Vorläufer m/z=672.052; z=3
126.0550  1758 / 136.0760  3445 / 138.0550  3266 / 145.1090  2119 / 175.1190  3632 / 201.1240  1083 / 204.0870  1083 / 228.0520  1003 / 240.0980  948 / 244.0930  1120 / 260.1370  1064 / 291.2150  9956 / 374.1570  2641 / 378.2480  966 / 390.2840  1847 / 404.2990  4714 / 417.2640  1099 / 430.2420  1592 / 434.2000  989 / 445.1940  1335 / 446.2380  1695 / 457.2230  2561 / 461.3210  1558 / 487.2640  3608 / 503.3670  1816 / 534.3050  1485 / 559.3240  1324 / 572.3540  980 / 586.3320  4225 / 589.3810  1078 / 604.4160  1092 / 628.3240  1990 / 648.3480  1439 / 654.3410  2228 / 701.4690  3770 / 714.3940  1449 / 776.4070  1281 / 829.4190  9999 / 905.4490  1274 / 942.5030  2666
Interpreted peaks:
| m/z | ion |
|---|---|
| 291.2150 | y_1+ |
| 404.2990 | y_2+ |
| 503.3670 | y_3+ |
| 604.4160 | y_4+ |
| 701.4690 | y_5+ |
| 487.2640 | b_3+ |
| 586.3320 | b_4+ |
| 714.3940 | b_5+ |
| 829.4190 | b_6+ |
| 942.5030 | b_7+ |
| 201.1240 | int. VT |
| 244.0930 | int. DQ |
| 145.1090 | tag ion |
Top candidate: [iTRAQ4plex]-VDQVQDIVTGNPTVIK[iTRAQ4plex] (almost certain, 99%)
Matched intensity: 51%
Backbone bonds with an ion: 10 of 15
Source protein: Ras GTPase-activating-like protein IQGAP2 (Iqgap2, Q3UQ44)
Species: Mus musculus
Order not fixed by the main ion series: V1-Q3, V8-N11

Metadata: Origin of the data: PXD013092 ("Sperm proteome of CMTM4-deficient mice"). Organism(s): Mus musculus. The sample: material: sperm; itraq mix: Cmtm4 knockout and wild type. Enzyme used for proteolysis: trypsin. Instrument = Q Exactive.